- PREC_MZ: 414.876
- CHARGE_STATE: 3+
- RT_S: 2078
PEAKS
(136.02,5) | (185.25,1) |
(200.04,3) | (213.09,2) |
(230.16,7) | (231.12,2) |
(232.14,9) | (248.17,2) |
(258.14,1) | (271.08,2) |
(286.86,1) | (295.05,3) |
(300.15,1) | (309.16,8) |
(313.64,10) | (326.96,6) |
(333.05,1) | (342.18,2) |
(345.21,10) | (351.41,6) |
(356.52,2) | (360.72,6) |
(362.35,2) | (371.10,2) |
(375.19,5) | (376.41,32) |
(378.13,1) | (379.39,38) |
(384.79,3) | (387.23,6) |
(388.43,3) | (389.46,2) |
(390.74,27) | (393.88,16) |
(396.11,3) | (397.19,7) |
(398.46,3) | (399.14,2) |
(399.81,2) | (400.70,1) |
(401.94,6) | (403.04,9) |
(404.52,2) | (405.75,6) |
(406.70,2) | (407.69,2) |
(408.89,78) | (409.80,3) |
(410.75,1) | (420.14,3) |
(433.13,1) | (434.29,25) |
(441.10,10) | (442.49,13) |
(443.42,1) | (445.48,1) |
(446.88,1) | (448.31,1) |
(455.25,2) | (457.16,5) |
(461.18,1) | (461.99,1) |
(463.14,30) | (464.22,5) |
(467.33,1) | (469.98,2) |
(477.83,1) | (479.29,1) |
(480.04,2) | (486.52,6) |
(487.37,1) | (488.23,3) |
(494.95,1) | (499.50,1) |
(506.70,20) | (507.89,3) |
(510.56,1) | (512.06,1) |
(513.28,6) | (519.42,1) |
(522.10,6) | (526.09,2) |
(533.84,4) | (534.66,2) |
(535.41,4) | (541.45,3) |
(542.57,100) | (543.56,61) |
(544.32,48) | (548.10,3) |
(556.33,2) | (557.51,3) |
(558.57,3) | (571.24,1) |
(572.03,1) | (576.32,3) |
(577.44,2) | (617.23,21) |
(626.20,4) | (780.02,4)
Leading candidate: AQAWC(cam)YSK(tmt) 98%
Calculated monoisotopic mass: 1241.6066 Da
Bond coverage: 6 of 7
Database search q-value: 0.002
Protein's organism: Mus musculus
Neutral mass: 1241.606 Da
Assignments:
136.02 → Imm-Y
200.04 → b(2)
232.14 → y(2) 2+
271.08 → b(3)
313.64 → y(3) 2+
376.41 → y(1)
390.74 → b(6) 2+
393.88 → y(4) 2+
408.89 → prec-H2O 3+
434.29 → b(7) 2+
457.16 → b(4)
463.14 → y(2)
464.22 → y(2) isotope
617.23 → b(5)

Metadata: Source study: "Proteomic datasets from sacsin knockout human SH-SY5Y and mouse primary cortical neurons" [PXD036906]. Organism(s): Mus musculus. The sample was digested using trypsin. Fragmentation technique: CID. Fragment m/z values are accurate only to about 0.5.